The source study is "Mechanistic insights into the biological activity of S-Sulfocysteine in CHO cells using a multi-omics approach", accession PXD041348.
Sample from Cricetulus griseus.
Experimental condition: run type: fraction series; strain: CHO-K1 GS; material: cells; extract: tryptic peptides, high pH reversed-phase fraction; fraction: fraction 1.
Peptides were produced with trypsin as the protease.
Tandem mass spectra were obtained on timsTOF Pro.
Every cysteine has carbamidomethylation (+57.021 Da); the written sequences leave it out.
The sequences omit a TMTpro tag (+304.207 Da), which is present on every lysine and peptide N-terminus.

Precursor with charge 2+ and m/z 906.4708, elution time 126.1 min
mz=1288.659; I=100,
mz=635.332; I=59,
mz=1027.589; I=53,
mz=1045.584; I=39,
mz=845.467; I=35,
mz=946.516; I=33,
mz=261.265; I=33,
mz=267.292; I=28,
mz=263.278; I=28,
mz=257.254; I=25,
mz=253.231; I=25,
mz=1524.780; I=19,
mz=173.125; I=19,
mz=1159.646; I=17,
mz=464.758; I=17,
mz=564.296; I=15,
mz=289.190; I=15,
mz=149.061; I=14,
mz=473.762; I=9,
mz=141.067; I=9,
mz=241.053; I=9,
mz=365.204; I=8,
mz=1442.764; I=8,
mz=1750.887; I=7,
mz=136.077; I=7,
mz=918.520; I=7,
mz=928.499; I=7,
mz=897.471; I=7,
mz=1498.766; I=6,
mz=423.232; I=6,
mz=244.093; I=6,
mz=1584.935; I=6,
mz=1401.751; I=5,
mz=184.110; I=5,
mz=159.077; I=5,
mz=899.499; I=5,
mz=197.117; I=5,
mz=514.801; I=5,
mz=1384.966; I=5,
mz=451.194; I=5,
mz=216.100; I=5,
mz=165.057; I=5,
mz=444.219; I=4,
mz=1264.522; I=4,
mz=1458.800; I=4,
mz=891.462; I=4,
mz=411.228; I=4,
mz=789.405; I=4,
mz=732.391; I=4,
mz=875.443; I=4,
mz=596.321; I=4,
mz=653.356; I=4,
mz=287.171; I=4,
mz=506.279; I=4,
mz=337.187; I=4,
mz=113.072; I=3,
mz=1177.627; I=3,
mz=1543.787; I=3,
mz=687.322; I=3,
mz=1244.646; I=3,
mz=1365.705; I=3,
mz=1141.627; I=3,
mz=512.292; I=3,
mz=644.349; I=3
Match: SGDAPLTVNELGTAY - confident
PTMs: only the fixed ones
Elemental formula: C73[13C]7H127N17[15N]2O28
Theoretical neutral mass: 1810.9273 Da
Precursor mass error: -0.2 ppm
Share of listed intensity explained: 52%
Order taken from the database: S1-D3, G12-Y15
Ion assignments:
* 136.077 = imm(Y)
* 141.067 = int. GT-H2O
* 159.077 = int. GT
* 216.100 = int. NE-CO
* 244.093 = int. NE
* 564.296 = b3
* 635.332 = b4
* 732.391 = b5
* 845.467 = b6
* 897.471 = prec-H2O++
* 918.520 = a7
* 928.499 = b7-H2O
* 946.516 = b7
* 1027.589 = b8-H2O
* 1045.584 = b8
* 1141.627 = b9-H2O
* 1159.646 = b9
* 1177.627 = y11
* 1288.659 = b10
* 1401.751 = b11